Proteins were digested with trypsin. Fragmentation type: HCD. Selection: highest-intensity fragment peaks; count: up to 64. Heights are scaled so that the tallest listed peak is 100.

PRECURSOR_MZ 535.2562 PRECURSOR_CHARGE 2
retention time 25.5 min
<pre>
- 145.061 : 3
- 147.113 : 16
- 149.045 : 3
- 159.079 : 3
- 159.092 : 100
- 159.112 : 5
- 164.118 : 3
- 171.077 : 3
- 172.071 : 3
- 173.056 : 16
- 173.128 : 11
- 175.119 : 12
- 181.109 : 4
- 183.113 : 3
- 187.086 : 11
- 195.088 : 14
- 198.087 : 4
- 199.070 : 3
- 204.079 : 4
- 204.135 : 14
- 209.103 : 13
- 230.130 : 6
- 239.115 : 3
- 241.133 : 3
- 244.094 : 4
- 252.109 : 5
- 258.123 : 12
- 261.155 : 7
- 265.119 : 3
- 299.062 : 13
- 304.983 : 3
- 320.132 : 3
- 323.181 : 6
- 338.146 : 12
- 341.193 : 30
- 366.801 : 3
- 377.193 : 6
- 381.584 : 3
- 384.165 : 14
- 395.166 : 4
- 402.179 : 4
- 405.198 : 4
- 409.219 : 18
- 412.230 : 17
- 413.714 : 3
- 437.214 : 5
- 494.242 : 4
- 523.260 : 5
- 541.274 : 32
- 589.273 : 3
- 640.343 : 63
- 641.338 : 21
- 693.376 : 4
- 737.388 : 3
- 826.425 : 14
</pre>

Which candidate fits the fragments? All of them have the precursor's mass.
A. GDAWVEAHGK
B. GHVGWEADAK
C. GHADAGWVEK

A = GDAWVEAHGK. The number of matched b and y ions is 10 for A, 2 for B and 2 for C.

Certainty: 0.99
Matched peaks: 147.11 [y1] | 204.14 [y2] | 341.19 [y3] | 412.23 [y4] | 541.27 [y5] | 640.34 [y6] | 826.43 [y7] | 413.71 [y7++] | 173.06 [b2] | 244.09 [b3] | 323.18 [y3-H2O] | 523.26 [y5-H2O] | 405.20 [y7-NH3++] | 145.06 [a2] | 181.11 [internal-AH-CO] | 195.09 [internal-HG] | 209.10 [internal-AH] | 230.13 [internal-AW-CO] | 258.12 [internal-AW] | 338.15 [internal-EAH] | 395.17 [internal-EAHG] | 437.21 [internal-VEAH] | 159.09 [Imm-W]